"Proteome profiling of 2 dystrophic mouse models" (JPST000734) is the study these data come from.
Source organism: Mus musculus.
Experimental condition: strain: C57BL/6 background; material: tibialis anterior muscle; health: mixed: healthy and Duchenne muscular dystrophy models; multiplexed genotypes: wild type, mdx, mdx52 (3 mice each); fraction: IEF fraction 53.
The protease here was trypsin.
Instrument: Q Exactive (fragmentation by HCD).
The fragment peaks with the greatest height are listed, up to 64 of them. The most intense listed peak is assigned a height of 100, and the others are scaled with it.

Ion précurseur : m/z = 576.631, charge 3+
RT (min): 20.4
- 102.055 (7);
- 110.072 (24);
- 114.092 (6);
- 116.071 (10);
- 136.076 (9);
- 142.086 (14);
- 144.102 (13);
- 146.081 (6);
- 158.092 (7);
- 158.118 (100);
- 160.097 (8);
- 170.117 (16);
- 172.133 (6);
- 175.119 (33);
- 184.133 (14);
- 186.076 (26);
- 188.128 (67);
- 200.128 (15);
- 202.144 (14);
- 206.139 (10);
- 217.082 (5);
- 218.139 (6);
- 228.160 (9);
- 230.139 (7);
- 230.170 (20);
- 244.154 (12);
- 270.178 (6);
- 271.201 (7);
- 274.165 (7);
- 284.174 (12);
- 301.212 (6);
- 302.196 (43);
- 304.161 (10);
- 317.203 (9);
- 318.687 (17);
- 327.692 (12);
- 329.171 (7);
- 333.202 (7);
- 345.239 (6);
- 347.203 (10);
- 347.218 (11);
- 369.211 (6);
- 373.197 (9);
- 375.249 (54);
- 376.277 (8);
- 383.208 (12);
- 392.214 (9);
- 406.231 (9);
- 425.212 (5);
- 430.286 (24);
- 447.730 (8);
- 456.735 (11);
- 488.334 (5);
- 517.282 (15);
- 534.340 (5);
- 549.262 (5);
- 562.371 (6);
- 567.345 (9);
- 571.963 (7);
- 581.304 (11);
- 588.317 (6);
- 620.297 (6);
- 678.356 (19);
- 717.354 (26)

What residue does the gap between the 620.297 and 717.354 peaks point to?
The step is 97.057; proline (P) has residue mass 97.053 and matches it.

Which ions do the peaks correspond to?
immonium E 102.055
immonium H 110.072
y1-NH3+ 158.092
y1+ 175.119
whole tag 230.170
b3++ 284.174
b1+ 317.203
b4-H2O++ 318.687
b4++ 327.692
y3+ 347.203
b5-H2O++ 383.208
b5++ 392.214
b2+ 430.286
b6-H2O++ 447.730
b6++ 456.735
y5+ 549.262
b3+ 567.345
b9-H2O++ 581.304
y6+ 620.297
y7+ 717.354

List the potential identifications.
#1 [TMT6plex]-SLHSEEVPASDTAR (99%)

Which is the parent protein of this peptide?
IQ motif and SEC7 domain-containing protein 1 (Iqsec1, Q8R0S2), residues 260 to 273.